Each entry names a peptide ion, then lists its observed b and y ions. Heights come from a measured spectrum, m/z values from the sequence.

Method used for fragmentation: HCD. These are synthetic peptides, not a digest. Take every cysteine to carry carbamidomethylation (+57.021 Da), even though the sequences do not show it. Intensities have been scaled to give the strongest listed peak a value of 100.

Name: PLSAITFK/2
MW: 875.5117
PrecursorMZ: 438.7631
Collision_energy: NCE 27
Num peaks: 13
147.113 9 y1
211.144 28 b2
294.181 9 y2
298.176 5 b3
369.213 4 b4
390.237 1 y7(2+)
395.229 13 y3
482.297 2 b5
508.313 4 y4
579.350 8 y5
583.345 2 b6
666.382 100 y6
779.466 43 y7

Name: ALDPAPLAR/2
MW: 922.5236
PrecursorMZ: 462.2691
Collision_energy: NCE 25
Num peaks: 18
175.119 1 y1
185.128 34 b2
228.650 4 y4(2+)
246.156 1 y2
264.169 2 y5(2+)
300.155 28 b3
312.695 45 y6(2+)
359.240 1 y3
370.208 22 y7(2+)
397.208 1 b4
426.751 1 y8(2+)
456.293 29 y4
468.245 1 b5
527.330 7 y5
565.298 1 b6
624.383 100 y6
739.410 45 y7
852.494 1 y8

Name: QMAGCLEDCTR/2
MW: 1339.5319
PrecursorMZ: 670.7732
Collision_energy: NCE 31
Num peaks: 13
175.119 28 y1
260.106 13 b2
276.167 6 y2
331.143 14 b3
388.165 29 b4
436.197 46 y3
551.224 45 y4
680.267 96 y5
793.351 78 y6
953.382 25 y7
1010.403 71 y8
1081.440 100 y9
1212.481 6 y10

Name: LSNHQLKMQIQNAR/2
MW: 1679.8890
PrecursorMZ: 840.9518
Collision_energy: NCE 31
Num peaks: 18
175.119 20 y1
246.156 6 y2
452.225 30 b4
488.258 23 y4
580.284 79 b5
601.342 31 y5
615.343 10 y10(2+)
683.872 87 y11(2+)
693.368 48 b6
729.400 40 y6
740.894 45 y12(2+)
784.410 34 y13(2+)
821.463 19 b7
860.441 94 y7
988.536 93 y8
1080.562 6 b9
1101.620 100 y9
1229.678 65 y10

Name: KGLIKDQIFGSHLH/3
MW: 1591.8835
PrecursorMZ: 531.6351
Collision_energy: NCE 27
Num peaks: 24
156.077 100 y1
269.161 16 y2
275.640 3 y5(2+)
299.208 4 b3
328.211 4 b6(2+)
349.174 18 y6(2+)
392.240 5 b7(2+)
406.220 5 y3
412.292 20 b4
448.782 18 b8(2+)
493.252 7 y4
522.316 4 b9(2+)
550.273 38 y5
591.307 8 y10(2+)
647.849 9 y11(2+)
662.872 28 b12(2+)
697.342 64 y6
704.391 8 y12(2+)
719.414 44 b13(2+)
732.902 71 y13(2+)
783.472 9 b7
810.426 9 y7
896.556 3 b8
1053.511 5 y9

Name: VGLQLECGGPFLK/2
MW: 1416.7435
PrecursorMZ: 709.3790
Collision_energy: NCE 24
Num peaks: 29
147.113 19 y1
157.097 4 b2
260.197 12 y2
270.181 16 b3
389.699 2 y7(2+)
398.240 33 b4
407.265 1 y3
454.221 2 y8(2+)
504.318 16 y4
510.763 1 y9(2+)
511.324 21 b5
561.340 8 y5
574.792 33 y10(2+)
618.361 26 y6
631.334 32 y11(2+)
640.366 13 b6
659.845 11 y12(2+)
778.392 55 y7
800.397 5 b7
857.419 4 b8
907.434 97 y8
914.440 7 b9
1011.493 1 b10
1020.518 100 y9
1148.577 31 y10
1158.561 10 b11
1261.661 2 y11
1271.645 10 b12
1318.682 8 y12

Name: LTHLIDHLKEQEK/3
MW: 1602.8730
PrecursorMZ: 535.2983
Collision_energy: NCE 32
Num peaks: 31
147.113 24 y1
215.139 19 b2
276.155 7 y2
331.179 3 y5(2+)
352.198 38 b3
387.721 14 y6(2+)
404.214 7 y3
415.730 16 b7(2+)
456.251 66 y7(2+)
465.282 14 b4
472.272 3 b8(2+)
513.764 15 y8(2+)
533.257 25 y4
536.319 1 b9(2+)
570.306 43 y9(2+)
578.366 4 b5
600.840 2 b10(2+)
626.848 100 y10(2+)
661.352 51 y5
664.870 2 b11(2+)
693.393 16 b6
695.378 79 y11(2+)
729.391 9 b12(2+)
745.902 27 y12(2+)
774.436 23 y6
830.452 8 b7
911.495 9 y7
943.536 2 b8
1026.521 9 y8
1139.605 11 y9
1252.690 5 y10

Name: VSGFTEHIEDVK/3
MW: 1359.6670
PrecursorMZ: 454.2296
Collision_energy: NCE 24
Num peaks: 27
147.113 5 y1
187.108 14 b2
244.129 1 b3
246.181 33 y2
361.208 1 y3
370.701 1 y6(2+)
379.677 1 b7(2+)
391.198 1 b4
435.222 1 y7(2+)
436.219 1 b8(2+)
485.746 6 y8(2+)
490.251 2 y4
492.245 1 b5
500.740 1 b9(2+)
558.254 5 b10(2+)
559.280 5 y9(2+)
587.791 55 y10(2+)
603.335 2 y5
607.788 1 b11(2+)
621.288 1 b6
631.307 100 y11(2+)
740.394 3 y6
758.347 1 b7
869.436 1 y7
871.431 1 b8
970.484 2 y8
1115.500 1 b10

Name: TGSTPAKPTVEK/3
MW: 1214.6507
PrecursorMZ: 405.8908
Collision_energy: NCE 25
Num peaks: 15
147.113 10 y1
159.076 20 b2
246.108 4 b3
276.155 3 y2
287.166 10 y5(2+)
375.224 2 y3
435.258 99 y8(2+)
476.271 3 y4
485.782 23 y9(2+)
529.298 36 y10(2+)
557.809 100 y11(2+)
573.324 29 y5
701.419 4 y6
772.456 4 y7
869.509 18 y8

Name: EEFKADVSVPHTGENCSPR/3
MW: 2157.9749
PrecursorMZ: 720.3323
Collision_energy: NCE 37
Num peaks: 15
175.119 15 y1
259.092 44 b2
272.172 10 y2
359.204 9 y3
519.234 8 y4
529.228 22 y9(2+)
577.754 25 y10(2+)
633.277 26 y5
720.338 38 y13(2+)
762.320 7 y6
819.341 60 y7
920.389 99 y8
1057.448 31 y9
1154.501 100 y10
1340.601 8 y12

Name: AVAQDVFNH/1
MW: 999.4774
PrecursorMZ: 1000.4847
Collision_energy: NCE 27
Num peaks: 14
156.077 35 y1
171.113 7 b2
242.150 7 b3
270.120 58 y2
370.208 9 b4
417.188 100 y3
485.235 52 b5
516.257 41 y4
584.304 41 b6
631.283 30 y5
731.372 25 b7
759.342 14 y6
830.379 44 y7
845.415 21 b8

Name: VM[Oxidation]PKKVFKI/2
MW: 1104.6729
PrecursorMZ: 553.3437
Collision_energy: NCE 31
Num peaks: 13
132.102 2 y1
247.111 32 b2
260.197 14 y2
407.265 6 y3
430.292 24 y7(2+)
487.796 21 b8(2+)
503.810 15 y8(2+)
506.334 6 y4
634.429 8 y5
699.422 6 b6
762.524 6 y6
846.491 7 b7
859.576 100 y7